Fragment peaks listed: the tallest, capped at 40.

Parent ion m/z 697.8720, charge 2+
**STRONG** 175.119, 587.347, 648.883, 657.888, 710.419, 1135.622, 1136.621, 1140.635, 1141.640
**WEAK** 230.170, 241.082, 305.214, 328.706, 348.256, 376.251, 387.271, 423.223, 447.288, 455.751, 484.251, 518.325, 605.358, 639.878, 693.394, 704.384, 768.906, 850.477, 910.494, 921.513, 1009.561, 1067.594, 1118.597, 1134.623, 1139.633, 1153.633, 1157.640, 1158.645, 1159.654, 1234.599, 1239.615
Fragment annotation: 175.119 y1+, 305.214 tag ion, 348.256 a1+, 376.251 b1+, 387.271 y3+, 423.223 int PPEV, 447.288 b2+, 518.325 b3+, 587.347 b4-H3PO4+, 648.883 p-H3PO4++, 693.394 y6-NH3+, 710.419 y6+, 850.477 y8-H3PO4+, 910.494 b7-H3PO4+, 921.513 y9-H3PO4+, 1009.561 b8-H3PO4+
Peptide: (+304.21)-AAAS(+79.97)PPEVIR, 99%
Theoretical neutral mass: 1393.7291 Da | Matched intensity: 65% | From protein: Peroxisome biogenesis factor 10 (PEX10, O60683) | Residues: 4-13 | Protein's organism: Homo sapiens | Precursor neutral mass: 1393.729 Da | Termini: one end was not made by the enzyme | Order not shown by the fragments: P5-E7, V8-I9

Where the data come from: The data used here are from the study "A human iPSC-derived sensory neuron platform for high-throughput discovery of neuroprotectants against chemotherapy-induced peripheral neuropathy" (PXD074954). Origin (species): Homo sapiens. enzyme=trypsin. Fragmentation was carried out by HCD, with Orbitrap Ascend as the instrument.